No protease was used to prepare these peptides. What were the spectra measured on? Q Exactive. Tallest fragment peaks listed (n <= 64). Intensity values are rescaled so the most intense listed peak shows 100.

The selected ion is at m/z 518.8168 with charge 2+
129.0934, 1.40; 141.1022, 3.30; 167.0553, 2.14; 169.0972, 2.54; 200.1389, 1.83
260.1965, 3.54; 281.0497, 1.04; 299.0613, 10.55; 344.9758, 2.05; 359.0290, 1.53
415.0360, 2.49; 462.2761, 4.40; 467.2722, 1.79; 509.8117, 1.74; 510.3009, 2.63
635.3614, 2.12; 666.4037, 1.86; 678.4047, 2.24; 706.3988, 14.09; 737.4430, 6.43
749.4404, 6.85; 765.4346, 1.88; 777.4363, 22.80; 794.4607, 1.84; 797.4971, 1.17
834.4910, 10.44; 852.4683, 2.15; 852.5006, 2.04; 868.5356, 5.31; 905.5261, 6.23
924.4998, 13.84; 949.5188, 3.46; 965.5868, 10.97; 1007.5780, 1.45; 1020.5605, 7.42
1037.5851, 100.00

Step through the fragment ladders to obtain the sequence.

The uncharged mass of the precursor at m/z 518.8168 (2+) is 1035.619 Da.

Here is the y series, read from the C-terminus and starting from water plus a proton (19.018):
y2 260.1965: +241.1787 = a gap consistent with K + L/I
y? 797.4971: +537.3006 = an unread stretch
y? 868.5356: +71.0385 = A
y? 965.5868: +97.0512 = P
The last y ion falls 71.04 short of MH+, which corresponds to A

Reading the b ions from the N-terminus, with a proton (1.007) as the start:
b2 169.0972: +168.0899 = a gap consistent with A + P
b? 467.2722: +298.1750 = an unread stretch
b? 635.3614: +168.0892 = a gap consistent with A + P
b? 706.3988: +71.0374 = A
b? 777.4363: +71.0375 = A
b? 905.5261: +128.0898 = K
End of the b ladder to MH+ - H2O: 113.09 = L/I

From b 467.2722, y 797.4971 and the neutral mass: 227.14 = a gap consistent with A + R, or L/I + N, or Q + V

Putting the steps together: APA<gap 227.14><gap 168.0892>AAKL. This is not a full sequence. I and L are not distinguished.

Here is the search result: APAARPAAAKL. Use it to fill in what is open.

The gap of 227.14 is AR, calculated 227.138.
The gap of 168.0892 is PA, calculated 168.090.
Total: 1035.619 Da calculated, 1035.619 Da from the precursor.

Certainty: 0.99
Peak labels: 777.4363 = b9+, 706.3988 = b8+, 965.5868 = y10+, 749.4404 = a9+, 905.5261 = b10+, 868.5356 = y9+, 260.1965 = y2+, 141.1022 = a2+, 510.3009 = prec-NH3++, 169.0972 = b2+, 678.4047 = a8+, 635.3614 = b7+, 467.2722 = b5+, 509.8117 = prec-H2O++, 797.4971 = y8+